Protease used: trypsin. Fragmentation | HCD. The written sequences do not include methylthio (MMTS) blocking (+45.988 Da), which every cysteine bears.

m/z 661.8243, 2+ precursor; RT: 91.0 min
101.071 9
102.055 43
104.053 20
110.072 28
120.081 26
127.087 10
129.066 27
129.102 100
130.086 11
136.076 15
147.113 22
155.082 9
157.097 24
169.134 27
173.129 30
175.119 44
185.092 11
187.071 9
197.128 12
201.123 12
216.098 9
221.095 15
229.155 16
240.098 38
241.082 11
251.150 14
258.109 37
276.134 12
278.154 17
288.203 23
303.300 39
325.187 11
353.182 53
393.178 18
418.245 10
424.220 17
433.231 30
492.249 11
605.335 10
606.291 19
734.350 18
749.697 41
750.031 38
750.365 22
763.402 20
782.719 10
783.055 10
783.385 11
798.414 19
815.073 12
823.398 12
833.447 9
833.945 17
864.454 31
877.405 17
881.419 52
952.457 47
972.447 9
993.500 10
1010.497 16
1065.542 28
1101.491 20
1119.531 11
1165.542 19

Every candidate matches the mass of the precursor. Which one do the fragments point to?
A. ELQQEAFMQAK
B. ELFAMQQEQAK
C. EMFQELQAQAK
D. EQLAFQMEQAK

D = EQLAFQMEQAK.

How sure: 99%
Annotated peaks: 129.102 -> y1-H2O, 353.182 -> b3-H2O, 881.419 -> y7, 952.457 -> y8, 102.055 -> a1, 240.098 -> b2-H2O, 258.109 -> b2, 1065.542 -> y9, 120.081 -> immonium F, 147.113 -> y1, 104.053 -> immonium M, 606.291 -> y5, 734.350 -> y6, 424.220 -> b4-H2O, 201.123 -> y2-NH3, 130.086 -> y1-NH3, 241.082 -> b2-NH3, 101.071 -> immonium Q